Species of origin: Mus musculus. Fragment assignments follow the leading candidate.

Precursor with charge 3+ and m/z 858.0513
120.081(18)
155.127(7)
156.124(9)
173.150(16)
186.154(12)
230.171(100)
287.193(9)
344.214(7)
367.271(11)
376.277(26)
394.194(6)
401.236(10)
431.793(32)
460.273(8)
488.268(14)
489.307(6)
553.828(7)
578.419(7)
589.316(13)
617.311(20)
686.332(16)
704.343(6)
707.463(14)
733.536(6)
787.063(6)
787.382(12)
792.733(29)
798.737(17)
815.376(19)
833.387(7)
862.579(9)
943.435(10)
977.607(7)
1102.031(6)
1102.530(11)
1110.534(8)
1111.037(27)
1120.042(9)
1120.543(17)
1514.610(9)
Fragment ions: 376.277 y1 +K[+229.1629], 733.536 y2 +K[+229.1629], 367.271 y2²⁺, 862.579 y3 +E, 431.793 y3²⁺, 977.607 y4 +D, 489.307 y4²⁺, 553.828 y5²⁺ +E, 287.193 b1 +[+229.1629]-G, 344.214 b2 +G, 401.236 b3 +G, 488.268 b4 +S, 617.311 b5 +E, 686.332 b6-H3PO4, 815.376 b7-H3PO4, 943.435 b8-H3PO4, 460.273 a4, 589.316 a5, 230.171 intact tag
Interpretation: [+229.1629]-GGGSES[+79.9663]EQS[+79.9663]EEEDEK[+229.1629]K[+229.1629], 0.99
Molecular formula: C90[13C]12H167N22[15N]3O47P2; Mass error: +3.3 ppm; Source protein: AP-3 complex subunit beta-2 (Ap3b2, Q9JME5); Residues: 728-743; Taxon: Mus musculus